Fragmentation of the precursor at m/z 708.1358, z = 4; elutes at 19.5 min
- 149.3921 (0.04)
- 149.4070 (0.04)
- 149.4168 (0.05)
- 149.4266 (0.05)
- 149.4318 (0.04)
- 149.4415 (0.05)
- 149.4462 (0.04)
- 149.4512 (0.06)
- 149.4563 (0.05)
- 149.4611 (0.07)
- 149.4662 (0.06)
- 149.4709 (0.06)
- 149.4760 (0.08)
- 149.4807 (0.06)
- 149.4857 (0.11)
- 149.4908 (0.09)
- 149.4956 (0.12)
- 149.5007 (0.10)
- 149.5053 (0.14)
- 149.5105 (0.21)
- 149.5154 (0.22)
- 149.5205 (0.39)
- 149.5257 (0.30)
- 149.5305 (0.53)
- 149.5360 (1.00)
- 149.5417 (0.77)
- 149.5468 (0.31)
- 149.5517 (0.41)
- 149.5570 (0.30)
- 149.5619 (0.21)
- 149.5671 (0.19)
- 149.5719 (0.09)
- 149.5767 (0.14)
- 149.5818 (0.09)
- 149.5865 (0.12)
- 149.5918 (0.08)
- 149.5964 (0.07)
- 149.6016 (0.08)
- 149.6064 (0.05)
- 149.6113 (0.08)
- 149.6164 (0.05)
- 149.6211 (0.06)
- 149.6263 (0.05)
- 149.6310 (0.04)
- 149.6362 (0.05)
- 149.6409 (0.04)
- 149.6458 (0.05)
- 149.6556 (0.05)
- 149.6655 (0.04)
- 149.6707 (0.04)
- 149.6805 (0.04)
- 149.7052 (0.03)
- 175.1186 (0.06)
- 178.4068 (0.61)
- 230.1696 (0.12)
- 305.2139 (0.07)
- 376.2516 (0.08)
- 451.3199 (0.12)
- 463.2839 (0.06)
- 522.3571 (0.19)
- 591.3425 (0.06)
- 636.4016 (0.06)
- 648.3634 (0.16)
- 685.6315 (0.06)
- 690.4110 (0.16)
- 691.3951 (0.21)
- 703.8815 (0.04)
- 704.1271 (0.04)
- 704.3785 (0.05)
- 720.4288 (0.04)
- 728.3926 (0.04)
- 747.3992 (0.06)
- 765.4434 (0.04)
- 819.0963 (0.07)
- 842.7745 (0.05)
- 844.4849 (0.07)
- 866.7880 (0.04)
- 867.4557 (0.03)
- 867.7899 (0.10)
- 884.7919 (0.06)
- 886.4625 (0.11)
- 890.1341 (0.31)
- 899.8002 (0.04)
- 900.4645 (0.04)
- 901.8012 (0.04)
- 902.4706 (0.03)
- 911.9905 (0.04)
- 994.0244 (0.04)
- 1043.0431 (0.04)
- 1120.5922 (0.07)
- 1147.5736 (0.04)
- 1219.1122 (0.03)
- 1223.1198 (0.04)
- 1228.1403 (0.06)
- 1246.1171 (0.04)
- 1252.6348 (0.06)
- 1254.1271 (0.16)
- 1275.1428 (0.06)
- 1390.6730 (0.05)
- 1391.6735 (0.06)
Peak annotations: 175.1186 [y1 +R] | 1390.6730 [y8] | 911.9905 [y9++ +K(+304.21)] | 376.2516 [b1 +(+304.21)-A] | 463.2839 [b2 +S] | 591.3425 [b3 +Q] | 648.3634 [b4 +G] | 844.4849 [b6 +PV] | 720.4288 [b8++ +YK(+304.21)] | 728.3926 [b5-NH3] | 703.8815 [p-NH3++++] | 305.2139 [intact tag] | 704.1271 [p-NH3++++ isotope] | 704.3785 [p-NH3++++ 2nd isotope] | 1391.6735 [y8 isotope]
Best candidate: (+304.21)-ASQGPVYK(+304.21)GVC(+57.02)K(+304.21)C(+57.02)FC(+57.02)R (90%)
Monoisotopic mass: 2828.5070 Da
Mass error: +2.5 ppm
Explained intensity: 8%
Bonds covered: 8 of 15
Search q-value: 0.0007
Species: Homo sapiens
Order not fixed by the main ion series: P5-V6, G9-C15

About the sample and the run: The sample was taken from Homo sapiens. The peptides result from digestion with trypsin. The peptide ions were fragmented by HCD; the mass spectrometer was Orbitrap Fusion Lumos.